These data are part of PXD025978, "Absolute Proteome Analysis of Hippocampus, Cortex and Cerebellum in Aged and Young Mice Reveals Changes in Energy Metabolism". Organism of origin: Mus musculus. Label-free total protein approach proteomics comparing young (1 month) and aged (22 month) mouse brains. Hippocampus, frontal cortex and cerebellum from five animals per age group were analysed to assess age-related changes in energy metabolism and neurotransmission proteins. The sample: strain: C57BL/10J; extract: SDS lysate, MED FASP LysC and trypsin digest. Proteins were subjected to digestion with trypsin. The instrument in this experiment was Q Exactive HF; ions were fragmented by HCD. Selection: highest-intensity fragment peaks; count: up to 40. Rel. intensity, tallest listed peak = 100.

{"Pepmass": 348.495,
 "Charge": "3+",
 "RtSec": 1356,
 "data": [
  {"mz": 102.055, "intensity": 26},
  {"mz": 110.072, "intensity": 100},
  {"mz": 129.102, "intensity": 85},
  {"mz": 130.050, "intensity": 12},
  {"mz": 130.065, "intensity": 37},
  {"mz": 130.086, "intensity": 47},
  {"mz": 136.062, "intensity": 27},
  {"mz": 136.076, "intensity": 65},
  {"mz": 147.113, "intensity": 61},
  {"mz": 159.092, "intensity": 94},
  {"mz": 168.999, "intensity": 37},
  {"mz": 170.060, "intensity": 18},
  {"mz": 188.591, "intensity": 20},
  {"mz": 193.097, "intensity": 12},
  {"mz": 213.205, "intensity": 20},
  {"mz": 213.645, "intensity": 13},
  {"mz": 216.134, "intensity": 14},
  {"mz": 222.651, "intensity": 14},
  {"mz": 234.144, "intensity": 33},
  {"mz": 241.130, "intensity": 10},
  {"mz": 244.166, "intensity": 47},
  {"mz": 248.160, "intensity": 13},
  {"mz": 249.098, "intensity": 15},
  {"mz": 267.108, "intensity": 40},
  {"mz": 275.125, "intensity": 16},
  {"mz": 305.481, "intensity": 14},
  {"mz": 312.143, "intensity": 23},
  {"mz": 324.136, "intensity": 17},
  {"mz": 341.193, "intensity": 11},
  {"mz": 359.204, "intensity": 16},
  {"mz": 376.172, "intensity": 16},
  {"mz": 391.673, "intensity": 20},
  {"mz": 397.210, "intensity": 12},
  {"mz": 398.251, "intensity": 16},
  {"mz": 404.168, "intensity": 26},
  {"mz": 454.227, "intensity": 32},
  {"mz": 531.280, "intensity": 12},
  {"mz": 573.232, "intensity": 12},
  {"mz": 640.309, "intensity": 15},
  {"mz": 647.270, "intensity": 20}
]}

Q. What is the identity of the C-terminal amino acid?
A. K = lysine.

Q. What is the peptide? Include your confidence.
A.
- [Acetyl]-SHHWGYSK	very high, 99%

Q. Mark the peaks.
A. 110.072 = imm(H), 159.092 = imm(W), 129.102 = y1-H2O, 136.076 = imm(Y), 147.113 = y1, 130.086 = y1-NH3, 267.108 = b2, 234.144 = y2, 454.227 = y4, 102.055 = a1, 404.168 = b3, 312.143 = y5-NH3++, 647.270 = b5, 324.136 = b5++, 376.172 = a3, 275.125 = internal HH, 640.309 = y5, 249.098 = b2-H2O, 216.134 = y2-H2O, 305.481 = y7+++, 397.210 = y3, 130.050 = b1